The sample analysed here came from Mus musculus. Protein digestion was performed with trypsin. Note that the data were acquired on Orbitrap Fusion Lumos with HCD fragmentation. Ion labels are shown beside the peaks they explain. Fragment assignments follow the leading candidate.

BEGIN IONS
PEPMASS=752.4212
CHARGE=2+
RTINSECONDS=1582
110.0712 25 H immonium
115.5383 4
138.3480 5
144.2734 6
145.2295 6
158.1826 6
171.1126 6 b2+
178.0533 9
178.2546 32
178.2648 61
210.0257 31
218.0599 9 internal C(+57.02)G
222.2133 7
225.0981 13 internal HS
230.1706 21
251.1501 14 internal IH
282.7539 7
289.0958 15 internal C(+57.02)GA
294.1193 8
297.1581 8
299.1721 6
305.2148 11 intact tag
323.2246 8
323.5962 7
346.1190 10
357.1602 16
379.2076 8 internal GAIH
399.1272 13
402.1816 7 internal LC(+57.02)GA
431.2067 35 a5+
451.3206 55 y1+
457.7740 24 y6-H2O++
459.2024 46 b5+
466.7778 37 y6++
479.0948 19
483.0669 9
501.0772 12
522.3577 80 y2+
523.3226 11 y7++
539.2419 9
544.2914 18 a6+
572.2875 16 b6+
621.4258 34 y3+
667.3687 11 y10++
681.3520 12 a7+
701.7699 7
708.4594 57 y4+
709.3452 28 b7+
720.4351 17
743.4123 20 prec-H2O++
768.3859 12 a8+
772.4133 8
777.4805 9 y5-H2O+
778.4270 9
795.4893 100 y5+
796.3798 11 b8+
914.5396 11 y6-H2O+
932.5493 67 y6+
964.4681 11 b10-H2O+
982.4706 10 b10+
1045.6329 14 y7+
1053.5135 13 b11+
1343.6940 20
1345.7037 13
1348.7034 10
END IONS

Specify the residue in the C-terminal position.
K, lysine.

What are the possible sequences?
1) GLC(+57.02)GAIHSSVAK(+304.21) (prob. 99%)